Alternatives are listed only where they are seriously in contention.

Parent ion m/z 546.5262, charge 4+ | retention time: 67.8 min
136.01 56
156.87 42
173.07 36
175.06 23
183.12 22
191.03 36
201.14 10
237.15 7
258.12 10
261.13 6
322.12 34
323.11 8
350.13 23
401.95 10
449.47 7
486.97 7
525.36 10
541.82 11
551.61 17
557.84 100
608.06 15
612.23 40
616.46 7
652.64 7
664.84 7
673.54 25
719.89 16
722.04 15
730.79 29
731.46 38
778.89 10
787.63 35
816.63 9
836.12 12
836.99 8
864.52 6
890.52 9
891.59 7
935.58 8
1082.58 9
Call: YWYPIDMLERPPAGYRR (near certain)
Formula: C102H147N27O25S; Precursor error: -1.2 ppm; Bonds covered: 10 of 16; Protein match: HECT domain E3 ubiquitin protein ligase 4 (Hectd4, E9Q2E4); Species: Mus musculus
Fragment annotation:
136.01 56 immonium Y
156.87 42 none
173.07 36 none
175.06 23 y1+
183.12 22 none
191.03 36 none
201.14 10 none
237.15 7 none
258.12 10 none
261.13 6 none
322.12 34 a2+
323.11 8 none
350.13 23 b2+
401.95 10 none
449.47 7 y11+++
486.97 7 y8++
525.36 10 y13+++
541.82 11 b8++
551.61 17 y9++ or y4+
557.84 100 y14+++
608.06 15 y10++
612.23 40 y15+++
616.46 7 none
652.64 7 none
664.84 7 none
673.54 25 y11++
719.89 16 none
722.04 15 y12-H2O++
730.79 29 y12++
731.46 38 none
778.89 10 none
787.63 35 y13++
816.63 9 y7+
836.12 12 y14++
836.99 8 none
864.52 6 none
890.52 9 none
891.59 7 none
935.58 8 none
1082.58 9 b8+

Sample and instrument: Material from Mus musculus was analysed. Conditions of this sample: strain: Swiss; material: brain synaptic membrane fraction; time: postnatal day 15. Enzyme: trypsin. Acquisition details: instrument Orbitrap Fusion, fragmentation HCD. Fragment masses are of low resolution, good to about 0.5 m/z.